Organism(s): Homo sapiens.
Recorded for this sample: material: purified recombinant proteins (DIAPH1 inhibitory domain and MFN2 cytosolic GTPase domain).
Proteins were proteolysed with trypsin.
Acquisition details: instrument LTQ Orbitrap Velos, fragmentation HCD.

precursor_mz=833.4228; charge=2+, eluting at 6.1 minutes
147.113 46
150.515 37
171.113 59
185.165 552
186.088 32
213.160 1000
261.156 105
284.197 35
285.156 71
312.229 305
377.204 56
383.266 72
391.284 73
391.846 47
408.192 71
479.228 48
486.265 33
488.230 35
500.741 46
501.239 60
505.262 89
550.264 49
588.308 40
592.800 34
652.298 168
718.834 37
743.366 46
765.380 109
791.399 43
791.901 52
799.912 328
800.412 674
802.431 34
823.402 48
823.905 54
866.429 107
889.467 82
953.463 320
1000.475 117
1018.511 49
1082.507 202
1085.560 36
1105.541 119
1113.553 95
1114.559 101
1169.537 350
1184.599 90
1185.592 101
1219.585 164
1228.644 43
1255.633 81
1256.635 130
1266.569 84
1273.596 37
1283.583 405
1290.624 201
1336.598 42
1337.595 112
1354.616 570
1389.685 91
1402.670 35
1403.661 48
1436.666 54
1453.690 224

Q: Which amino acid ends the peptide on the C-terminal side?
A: Lysine, K.

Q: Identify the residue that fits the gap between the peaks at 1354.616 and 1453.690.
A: The separation is 99.074, consistent with valine (V) at residue mass 99.068.

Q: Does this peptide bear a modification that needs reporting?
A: Yes, specifically oxidation on M11.

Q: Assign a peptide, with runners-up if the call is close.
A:
  VLVANSESTLM(+15.99)QTEK | 99%

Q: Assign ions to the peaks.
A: 147.11: y(1) | 377.20: y(3) | 505.26: y(4) | 652.30: y(5) | 765.38: y(6) | 866.43: y(7) | 953.46: y(8) | 1082.51: y(9) | 1169.54: y(10) | 1283.58: y(11) | 1354.62: y(12) | 1453.69: y(13) | 213.16: b(2) | 312.23: b(3) | 383.27: b(4) | 800.41: b(8) | 488.23: y(4)-17 | 802.43: y(7)-64 | 889.47: y(8)-64 | 1018.51: y(9)-64 | 1105.54: y(10)-64 | 1219.59: y(11)-64 | 1290.62: y(12)-64 | 1336.60: y(12)-18 | 1337.60: y(12)-17 | 1389.69: y(13)-64 | 1436.67: y(13)-17 | 718.83: y(13)-17^2+ | 185.17: a(2) | 171.11: int. VA | 186.09: int. AN | 284.20: int. LVA | 285.16: int. VAN

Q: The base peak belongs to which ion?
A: The ion observed at m/z 213.160 is b(2). It represents the first 2 residues (VL), charge 1+.

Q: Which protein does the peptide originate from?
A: Mitofusin-2 (MFN2, O95140), residues 224 to 238.

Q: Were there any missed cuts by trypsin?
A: Missed sites: 0.

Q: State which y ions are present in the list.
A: y1, y3, y4, y5, y6, y7, y8, y9, y10, y11, y12 and y13.